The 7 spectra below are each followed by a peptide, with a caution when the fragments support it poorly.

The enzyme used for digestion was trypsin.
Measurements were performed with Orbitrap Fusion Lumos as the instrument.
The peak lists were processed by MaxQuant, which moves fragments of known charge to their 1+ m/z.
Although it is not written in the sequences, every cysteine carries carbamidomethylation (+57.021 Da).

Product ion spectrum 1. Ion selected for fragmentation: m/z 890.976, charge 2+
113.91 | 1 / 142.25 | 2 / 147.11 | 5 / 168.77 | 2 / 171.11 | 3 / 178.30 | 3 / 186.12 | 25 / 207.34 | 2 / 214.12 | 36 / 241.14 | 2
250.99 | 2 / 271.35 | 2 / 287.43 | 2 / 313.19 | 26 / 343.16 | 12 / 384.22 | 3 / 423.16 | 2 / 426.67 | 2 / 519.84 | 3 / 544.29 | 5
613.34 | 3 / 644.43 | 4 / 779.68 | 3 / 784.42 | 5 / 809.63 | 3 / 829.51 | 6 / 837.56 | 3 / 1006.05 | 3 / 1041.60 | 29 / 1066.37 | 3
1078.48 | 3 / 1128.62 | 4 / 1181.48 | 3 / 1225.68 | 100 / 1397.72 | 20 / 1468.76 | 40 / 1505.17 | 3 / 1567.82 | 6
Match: NVVAGDPSPDGQGTLLIK
Assignment confidence: confident, 99%
Next best: n/a
Molecular formula: C77H129N21O27 | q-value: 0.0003
Fragment matches:
113.91 | 1 <none> / 142.25 | 2 <none> / 147.11 | 5 <y1> / 168.77 | 2 <none> / 171.11 | 3 <internal-VA> / 178.30 | 3 <none> / 186.12 | 25 <a2> / 207.34 | 2 <none> / 214.12 | 36 <b2> / 241.14 | 2 <none>
250.99 | 2 <none> / 271.35 | 2 <none> / 287.43 | 2 <none> / 313.19 | 26 <b3> / 343.16 | 12 <internal-VAGD> / 384.22 | 3 <b4> / 423.16 | 2 <none> / 426.67 | 2 <none> / 519.84 | 3 <none> / 544.29 | 5 <none>
613.34 | 3 <y12^2> / 644.43 | 4 <y6> / 779.68 | 3 <none> / 784.42 | 5 <y16^2> / 809.63 | 3 <none> / 829.51 | 6 <y8> / 837.56 | 3 <none> / 1006.05 | 3 <none> / 1041.60 | 29 <y10> / 1066.37 | 3 <none>
1078.48 | 3 <none> / 1128.62 | 4 <y11> / 1181.48 | 3 <none> / 1225.68 | 100 <y12> / 1397.72 | 20 <y14> / 1468.76 | 40 <y15> / 1505.17 | 3 <none> / 1567.82 | 6 <y16>

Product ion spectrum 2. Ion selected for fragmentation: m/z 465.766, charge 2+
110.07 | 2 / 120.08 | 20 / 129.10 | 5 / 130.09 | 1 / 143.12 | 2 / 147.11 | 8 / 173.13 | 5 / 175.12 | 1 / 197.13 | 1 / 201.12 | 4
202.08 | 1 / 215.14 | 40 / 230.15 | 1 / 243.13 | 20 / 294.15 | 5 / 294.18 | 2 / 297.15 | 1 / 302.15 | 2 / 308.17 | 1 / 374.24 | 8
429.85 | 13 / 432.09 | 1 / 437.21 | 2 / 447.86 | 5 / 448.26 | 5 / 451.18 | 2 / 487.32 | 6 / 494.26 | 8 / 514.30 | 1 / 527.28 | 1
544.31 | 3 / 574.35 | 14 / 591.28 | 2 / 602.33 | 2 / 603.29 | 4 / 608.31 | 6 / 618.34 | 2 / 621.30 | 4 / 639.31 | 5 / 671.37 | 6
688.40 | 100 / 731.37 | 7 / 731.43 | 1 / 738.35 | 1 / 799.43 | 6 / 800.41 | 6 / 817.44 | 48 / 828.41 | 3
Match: LENSLGGIK
Assignment confidence: confident, 99%
Next best: n/a
Molecular formula: C40H71N11O14 | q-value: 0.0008
Fragment matches:
110.07 | 2 <none> / 120.08 | 20 <none> / 129.10 | 5 <y1-H2O> / 130.09 | 1 <y1-NH3> / 143.12 | 2 <none> / 147.11 | 8 <y1> / 173.13 | 5 <internal-SL-CO> / 175.12 | 1 <none> / 197.13 | 1 <none> / 201.12 | 4 <internal-SL>
202.08 | 1 <internal-NS> / 215.14 | 40 <a2> / 230.15 | 1 <none> / 243.13 | 20 <b2> / 294.15 | 5 <none> / 294.18 | 2 <none> / 297.15 | 1 <none> / 302.15 | 2 <none> / 308.17 | 1 <none> / 374.24 | 8 <y4>
429.85 | 13 <none> / 432.09 | 1 <none> / 437.21 | 2 <none> / 447.86 | 5 <none> / 448.26 | 5 <none> / 451.18 | 2 <none> / 487.32 | 6 <y5> / 494.26 | 8 <none> / 514.30 | 1 <none> / 527.28 | 1 <none>
544.31 | 3 <none> / 574.35 | 14 <y6> / 591.28 | 2 <none> / 602.33 | 2 <none> / 603.29 | 4 <none> / 608.31 | 6 <none> / 618.34 | 2 <none> / 621.30 | 4 <none> / 639.31 | 5 <none> / 671.37 | 6 <y7-NH3>
688.40 | 100 <y7> / 731.37 | 7 <none> / 731.43 | 1 <none> / 738.35 | 1 <none> / 799.43 | 6 <y8-H2O> / 800.41 | 6 <y8-NH3> / 817.44 | 48 <y8> / 828.41 | 3 <none>

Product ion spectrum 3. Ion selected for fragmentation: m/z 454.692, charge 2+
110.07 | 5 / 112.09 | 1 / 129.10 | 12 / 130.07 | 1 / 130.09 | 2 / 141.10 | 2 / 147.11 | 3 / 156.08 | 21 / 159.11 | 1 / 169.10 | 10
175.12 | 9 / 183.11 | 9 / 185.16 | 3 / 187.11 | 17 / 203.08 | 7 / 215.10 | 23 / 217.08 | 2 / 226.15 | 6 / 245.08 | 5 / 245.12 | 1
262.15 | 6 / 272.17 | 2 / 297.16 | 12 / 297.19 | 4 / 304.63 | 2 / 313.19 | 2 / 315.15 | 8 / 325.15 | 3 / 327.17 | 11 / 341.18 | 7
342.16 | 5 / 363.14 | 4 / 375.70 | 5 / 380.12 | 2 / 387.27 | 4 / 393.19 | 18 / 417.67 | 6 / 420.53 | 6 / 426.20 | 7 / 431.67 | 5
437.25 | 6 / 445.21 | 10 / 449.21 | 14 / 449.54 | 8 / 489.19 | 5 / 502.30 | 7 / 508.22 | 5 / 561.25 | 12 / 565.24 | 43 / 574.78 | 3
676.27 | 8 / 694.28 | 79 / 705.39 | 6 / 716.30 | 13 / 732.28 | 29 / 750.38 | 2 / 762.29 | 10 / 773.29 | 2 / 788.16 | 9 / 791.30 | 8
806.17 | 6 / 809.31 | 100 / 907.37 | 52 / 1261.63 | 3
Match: VDEGDMSR
Assignment confidence: confident, 99%
Next best: n/a
Molecular formula: C34H57N11O16S | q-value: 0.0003
Fragment matches:
110.07 | 5 <none> / 112.09 | 1 <imm R-NH3> / 129.10 | 12 <none> / 130.07 | 1 <none> / 130.09 | 2 <none> / 141.10 | 2 <none> / 147.11 | 3 <none> / 156.08 | 21 <none> / 159.11 | 1 <none> / 169.10 | 10 <none>
175.12 | 9 <y1> / 183.11 | 9 <none> / 185.16 | 3 <none> / 187.11 | 17 <a2> / 203.08 | 7 <none> / 215.10 | 23 <b2> / 217.08 | 2 <internal-DE-CO> / 226.15 | 6 <none> / 245.08 | 5 <internal-DE> / 245.12 | 1 <y2-NH3>
262.15 | 6 <y2> / 272.17 | 2 <none> / 297.16 | 12 <none> / 297.19 | 4 <none> / 304.63 | 2 <none> / 313.19 | 2 <none> / 315.15 | 8 <none> / 325.15 | 3 <none> / 327.17 | 11 <none> / 341.18 | 7 <none>
342.16 | 5 <none> / 363.14 | 4 <none> / 375.70 | 5 <none> / 380.12 | 2 <none> / 387.27 | 4 <none> / 393.19 | 18 <y3> / 417.67 | 6 <none> / 420.53 | 6 <none> / 426.20 | 7 <none> / 431.67 | 5 <none>
437.25 | 6 <none> / 445.21 | 10 <none> / 449.21 | 14 <none> / 449.54 | 8 <none> / 489.19 | 5 <none> / 502.30 | 7 <none> / 508.22 | 5 <y4> / 561.25 | 12 <none> / 565.24 | 43 <y5> / 574.78 | 3 <none>
676.27 | 8 <y6-H2O> / 694.28 | 79 <y6> / 705.39 | 6 <none> / 716.30 | 13 <none> / 732.28 | 29 <none> / 750.38 | 2 <none> / 762.29 | 10 <none> / 773.29 | 2 <none> / 788.16 | 9 <none> / 791.30 | 8 <y7-H2O>
806.17 | 6 <none> / 809.31 | 100 <y7> / 907.37 | 52 <none> / 1261.63 | 3 <none>

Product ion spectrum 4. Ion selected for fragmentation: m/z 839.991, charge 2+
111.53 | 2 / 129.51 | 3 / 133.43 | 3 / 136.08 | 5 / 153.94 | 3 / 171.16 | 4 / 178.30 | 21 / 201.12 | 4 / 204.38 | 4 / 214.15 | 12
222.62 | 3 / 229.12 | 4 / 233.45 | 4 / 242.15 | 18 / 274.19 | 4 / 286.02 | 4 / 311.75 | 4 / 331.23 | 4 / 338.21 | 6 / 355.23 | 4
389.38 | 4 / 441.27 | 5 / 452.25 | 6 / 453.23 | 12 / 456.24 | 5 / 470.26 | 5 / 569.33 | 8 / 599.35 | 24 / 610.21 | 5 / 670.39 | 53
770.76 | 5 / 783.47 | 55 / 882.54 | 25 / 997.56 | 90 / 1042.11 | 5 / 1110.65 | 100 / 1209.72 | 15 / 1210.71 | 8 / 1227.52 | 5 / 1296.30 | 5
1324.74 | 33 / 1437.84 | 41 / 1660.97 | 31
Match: QLLQNRFLPPTPVR
Assignment confidence: tentative, 40%
Next best: QLQLNRFLPPTPVR - doubtful, 30%; none of these - doubtful, 30%
Fragment matches for the first candidate:
111.53 | 2 <none> / 129.51 | 3 <none> / 133.43 | 3 <none> / 136.08 | 5 <none> / 153.94 | 3 <none> / 171.16 | 4 <none> / 178.30 | 21 <none> / 201.12 | 4 <none> / 204.38 | 4 <none> / 214.15 | 12 <a2>
222.62 | 3 <none> / 229.12 | 4 <none> / 233.45 | 4 <none> / 242.15 | 18 <b2> / 274.19 | 4 <y2> / 286.02 | 4 <none> / 311.75 | 4 <none> / 331.23 | 4 <none> / 338.21 | 6 <b3-NH3> / 355.23 | 4 <b3>
389.38 | 4 <none> / 441.27 | 5 <none> / 452.25 | 6 <none> / 453.23 | 12 <none> / 456.24 | 5 <none> / 470.26 | 5 <none> / 569.33 | 8 <y5> / 599.35 | 24 <none> / 610.21 | 5 <none> / 670.39 | 53 <none>
770.76 | 5 <none> / 783.47 | 55 <none> / 882.54 | 25 <none> / 997.56 | 90 <none> / 1042.11 | 5 <none> / 1110.65 | 100 <b9> / 1209.72 | 15 <none> / 1210.71 | 8 <none> / 1227.52 | 5 <none> / 1296.30 | 5 <none>
1324.74 | 33 <y11> / 1437.84 | 41 <y12> / 1660.97 | 31 <none>

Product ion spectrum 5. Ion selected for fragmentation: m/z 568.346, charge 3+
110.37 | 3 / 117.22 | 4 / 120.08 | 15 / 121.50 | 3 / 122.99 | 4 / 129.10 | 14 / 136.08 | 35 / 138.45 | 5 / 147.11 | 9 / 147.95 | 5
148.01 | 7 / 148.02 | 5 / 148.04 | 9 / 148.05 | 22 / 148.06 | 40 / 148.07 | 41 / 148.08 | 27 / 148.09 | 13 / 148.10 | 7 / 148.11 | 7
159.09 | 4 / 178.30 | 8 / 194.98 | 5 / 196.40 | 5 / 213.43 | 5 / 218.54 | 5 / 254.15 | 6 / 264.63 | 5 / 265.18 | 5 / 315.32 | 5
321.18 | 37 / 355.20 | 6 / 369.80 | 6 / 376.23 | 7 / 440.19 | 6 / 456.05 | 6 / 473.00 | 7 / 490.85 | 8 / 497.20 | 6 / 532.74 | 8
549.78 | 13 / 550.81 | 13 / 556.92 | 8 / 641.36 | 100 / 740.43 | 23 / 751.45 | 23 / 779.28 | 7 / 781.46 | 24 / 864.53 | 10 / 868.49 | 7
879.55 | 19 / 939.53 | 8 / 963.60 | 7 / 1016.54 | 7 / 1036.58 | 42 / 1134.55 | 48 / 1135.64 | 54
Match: KVAPGVQALVVPGSGPVK
Assignment confidence: fairly confident, 90%
Next best: n/a
Molecular formula: C78H135N21O21 | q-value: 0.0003
Fragment matches:
110.37 | 3 <none> / 117.22 | 4 <none> / 120.08 | 15 <none> / 121.50 | 3 <none> / 122.99 | 4 <none> / 129.10 | 14 <y1-H2O> / 136.08 | 35 <none> / 138.45 | 5 <none> / 147.11 | 9 <y1> / 147.95 | 5 <none>
148.01 | 7 <none> / 148.02 | 5 <none> / 148.04 | 9 <none> / 148.05 | 22 <none> / 148.06 | 40 <none> / 148.07 | 41 <none> / 148.08 | 27 <none> / 148.09 | 13 <none> / 148.10 | 7 <none> / 148.11 | 7 <none>
159.09 | 4 <none> / 178.30 | 8 <none> / 194.98 | 5 <none> / 196.40 | 5 <none> / 213.43 | 5 <none> / 218.54 | 5 <none> / 254.15 | 6 <internal-PGV> / 264.63 | 5 <none> / 265.18 | 5 <none> / 315.32 | 5 <none>
321.18 | 37 <y7^2> / 355.20 | 6 <none> / 369.80 | 6 <none> / 376.23 | 7 <b8^2> / 440.19 | 6 <none> / 456.05 | 6 <none> / 473.00 | 7 <none> / 490.85 | 8 <none> / 497.20 | 6 <none> / 532.74 | 8 <none>
549.78 | 13 <none> / 550.81 | 13 <none> / 556.92 | 8 <none> / 641.36 | 100 <y7> / 740.43 | 23 <y8> / 751.45 | 23 <b8> / 779.28 | 7 <none> / 781.46 | 24 <none> / 864.53 | 10 <b9> / 868.49 | 7 <none>
879.55 | 19 <none> / 939.53 | 8 <none> / 963.60 | 7 <b10> / 1016.54 | 7 <none> / 1036.58 | 42 <none> / 1134.55 | 48 <none> / 1135.64 | 54 <none>

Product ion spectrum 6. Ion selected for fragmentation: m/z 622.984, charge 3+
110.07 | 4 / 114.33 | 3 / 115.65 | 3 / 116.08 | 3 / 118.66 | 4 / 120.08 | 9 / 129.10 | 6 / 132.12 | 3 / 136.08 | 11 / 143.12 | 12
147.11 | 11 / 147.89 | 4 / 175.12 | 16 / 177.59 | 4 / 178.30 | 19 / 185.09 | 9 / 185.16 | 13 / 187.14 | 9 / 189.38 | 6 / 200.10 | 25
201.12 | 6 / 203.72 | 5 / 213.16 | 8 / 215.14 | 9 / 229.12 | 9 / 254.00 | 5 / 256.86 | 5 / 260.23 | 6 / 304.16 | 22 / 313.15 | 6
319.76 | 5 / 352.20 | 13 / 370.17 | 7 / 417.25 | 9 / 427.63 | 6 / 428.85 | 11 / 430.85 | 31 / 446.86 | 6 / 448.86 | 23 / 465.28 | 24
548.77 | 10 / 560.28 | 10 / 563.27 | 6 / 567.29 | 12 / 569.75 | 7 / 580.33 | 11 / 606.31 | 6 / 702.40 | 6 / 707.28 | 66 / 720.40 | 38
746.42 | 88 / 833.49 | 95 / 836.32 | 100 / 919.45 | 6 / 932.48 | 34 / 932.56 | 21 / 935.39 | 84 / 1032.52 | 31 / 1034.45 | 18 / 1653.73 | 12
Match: ITHLPTGIVVECQDER
Assignment confidence: confident, 99%
Next best: n/a
Molecular formula: C79H131N23O27S | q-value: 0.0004
Fragment matches:
110.07 | 4 <imm H> / 114.33 | 3 <none> / 115.65 | 3 <none> / 116.08 | 3 <none> / 118.66 | 4 <none> / 120.08 | 9 <none> / 129.10 | 6 <none> / 132.12 | 3 <none> / 136.08 | 11 <none> / 143.12 | 12 <none>
147.11 | 11 <none> / 147.89 | 4 <none> / 175.12 | 16 <y1> / 177.59 | 4 <none> / 178.30 | 19 <none> / 185.09 | 9 <none> / 185.16 | 13 <internal-IV-CO> / 187.14 | 9 <a2> / 189.38 | 6 <none> / 200.10 | 25 <none>
201.12 | 6 <internal-VE-CO> / 203.72 | 5 <none> / 213.16 | 8 <internal-IV> / 215.14 | 9 <b2> / 229.12 | 9 <internal-VE> / 254.00 | 5 <none> / 256.86 | 5 <none> / 260.23 | 6 <none> / 304.16 | 22 <y2> / 313.15 | 6 <none>
319.76 | 5 <none> / 352.20 | 13 <b3> / 370.17 | 7 <none> / 417.25 | 9 <b8^2> / 427.63 | 6 <none> / 428.85 | 11 <none> / 430.85 | 31 <none> / 446.86 | 6 <none> / 448.86 | 23 <none> / 465.28 | 24 <b4>
548.77 | 10 <none> / 560.28 | 10 <none> / 563.27 | 6 <none> / 567.29 | 12 <none> / 569.75 | 7 <none> / 580.33 | 11 <none> / 606.31 | 6 <none> / 702.40 | 6 <b7-H2O> / 707.28 | 66 <y5> / 720.40 | 38 <b7>
746.42 | 88 <none> / 833.49 | 95 <b8> / 836.32 | 100 <y6> / 919.45 | 6 <none> / 932.48 | 34 <none> / 932.56 | 21 <b9> / 935.39 | 84 <y7> / 1032.52 | 31 <none> / 1034.45 | 18 <y8> / 1653.73 | 12 <none>

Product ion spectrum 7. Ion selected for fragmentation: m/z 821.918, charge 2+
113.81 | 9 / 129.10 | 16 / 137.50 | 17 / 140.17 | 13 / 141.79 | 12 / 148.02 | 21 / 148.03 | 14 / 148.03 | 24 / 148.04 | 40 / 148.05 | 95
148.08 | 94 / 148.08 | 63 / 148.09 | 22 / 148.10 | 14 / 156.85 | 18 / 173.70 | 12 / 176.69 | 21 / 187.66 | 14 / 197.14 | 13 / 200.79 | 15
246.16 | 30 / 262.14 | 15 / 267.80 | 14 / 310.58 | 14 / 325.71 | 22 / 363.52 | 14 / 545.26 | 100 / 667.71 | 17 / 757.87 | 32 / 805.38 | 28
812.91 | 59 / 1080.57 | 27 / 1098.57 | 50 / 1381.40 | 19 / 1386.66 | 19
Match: KQVEEAGDKLPADDK
Assignment confidence: fairly confident, 90%
Next best: n/a
Molecular formula: C69H115N19O27 | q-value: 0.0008
Fragment matches:
113.81 | 9 <none> / 129.10 | 16 <y1-H2O> / 137.50 | 17 <none> / 140.17 | 13 <none> / 141.79 | 12 <none> / 148.02 | 21 <none> / 148.03 | 14 <none> / 148.03 | 24 <none> / 148.04 | 40 <none> / 148.05 | 95 <none>
148.08 | 94 <none> / 148.08 | 63 <none> / 148.09 | 22 <none> / 148.10 | 14 <none> / 156.85 | 18 <none> / 173.70 | 12 <none> / 176.69 | 21 <none> / 187.66 | 14 <none> / 197.14 | 13 <none> / 200.79 | 15 <none>
246.16 | 30 <none> / 262.14 | 15 <y2> / 267.80 | 14 <none> / 310.58 | 14 <none> / 325.71 | 22 <none> / 363.52 | 14 <none> / 545.26 | 100 <y5> / 667.71 | 17 <none> / 757.87 | 32 <y14^2> / 805.38 | 28 <none>
812.91 | 59 <precursor-H2O^2> / 1080.57 | 27 <b10-H2O> / 1098.57 | 50 <b10> / 1381.40 | 19 <none> / 1386.66 | 19 <none>